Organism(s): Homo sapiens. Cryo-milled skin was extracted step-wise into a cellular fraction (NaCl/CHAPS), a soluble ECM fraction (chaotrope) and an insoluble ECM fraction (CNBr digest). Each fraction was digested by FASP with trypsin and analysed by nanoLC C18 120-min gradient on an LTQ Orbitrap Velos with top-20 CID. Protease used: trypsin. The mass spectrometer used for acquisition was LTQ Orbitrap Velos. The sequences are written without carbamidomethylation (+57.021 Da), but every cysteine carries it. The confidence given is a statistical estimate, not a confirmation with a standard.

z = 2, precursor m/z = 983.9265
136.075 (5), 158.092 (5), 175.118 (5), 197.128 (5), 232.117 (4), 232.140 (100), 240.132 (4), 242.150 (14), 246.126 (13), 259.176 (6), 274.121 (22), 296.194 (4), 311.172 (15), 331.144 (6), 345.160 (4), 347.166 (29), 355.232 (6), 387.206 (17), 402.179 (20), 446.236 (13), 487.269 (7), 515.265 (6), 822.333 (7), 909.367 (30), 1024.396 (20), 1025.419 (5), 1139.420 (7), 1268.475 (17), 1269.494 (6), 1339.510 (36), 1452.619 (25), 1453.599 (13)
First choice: GALCLLAEDDSSCEVN[Deamidated]GR [very strong, 99%]
Mods: deamidation on N16
Monoisotopic mass: 1965.8408 Da
Error: -1.2 ppm
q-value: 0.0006
Protein's organism: Homo sapiens
Precursor neutral mass: 1965.838 Da
Order not shown by the fragments: G1-L3, S12-E14
Marked peaks: y1-NH3 = 158.09, y1 = 175.12, y2 = 232.14, b3 = 242.15, internal-LC-CO = 246.13, internal-LC = 274.12, internal-ALC = 345.16, y3 = 347.17, internal-LCL = 387.21, b4 = 402.18, y4 = 446.24, a5 = 487.27, b5 = 515.27, y7 = 822.33, y8 = 909.37, y9 = 1024.40, y10 = 1139.42, y11 = 1268.48, y12 = 1339.51